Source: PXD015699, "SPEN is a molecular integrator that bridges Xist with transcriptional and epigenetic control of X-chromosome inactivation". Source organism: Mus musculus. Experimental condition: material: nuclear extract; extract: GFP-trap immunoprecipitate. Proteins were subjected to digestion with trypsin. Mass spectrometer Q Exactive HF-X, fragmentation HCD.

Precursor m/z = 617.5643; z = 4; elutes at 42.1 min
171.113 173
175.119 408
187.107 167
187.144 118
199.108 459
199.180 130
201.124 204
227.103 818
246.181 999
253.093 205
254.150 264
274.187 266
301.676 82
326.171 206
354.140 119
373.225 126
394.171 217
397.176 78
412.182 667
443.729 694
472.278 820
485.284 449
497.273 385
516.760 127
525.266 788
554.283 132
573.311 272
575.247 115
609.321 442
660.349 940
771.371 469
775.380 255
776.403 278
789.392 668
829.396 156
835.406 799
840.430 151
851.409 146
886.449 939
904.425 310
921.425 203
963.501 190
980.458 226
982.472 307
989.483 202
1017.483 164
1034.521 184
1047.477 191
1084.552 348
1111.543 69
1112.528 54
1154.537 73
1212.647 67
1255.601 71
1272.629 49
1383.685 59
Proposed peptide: [Gln->pyro-Glu]-QGKDIYTIDHTKPTPESTPEVK
P(correct): 99%
PTMs: cyclisation to pyroglutamate on the N-terminus | Chemical formula: C109H171N27O38 | Calculated monoisotopic mass: 2466.2278 Da | Mass error: +0.1 ppm | Matched intensity: 61% | Backbone bonds with an ion: 11 of 21 | Source protein: Lysine-specific demethylase 4C (Kdm4c, Q8VCD7) | Protein positions: 336-357 | Observed mass: 2466.228 Da
Annotated peaks:
246.18  y2
472.28  y4
660.35  y6
886.45  y8
443.73  y8++
1084.55  y10
1212.65  y11
412.18  b4
525.27  b5
789.39  b7
1017.48  b9
1154.54  b10
1255.60  b11
1383.69  b12
1111.54  b20++
394.17  b4-H2O
771.37  b7-H2O
989.48  b18-H2O++
497.27  a5
171.11  int. PT-CO
199.11  int. PT
227.10  int. PE
253.09  int. DH
326.17  int. PEV
354.14  int. DHT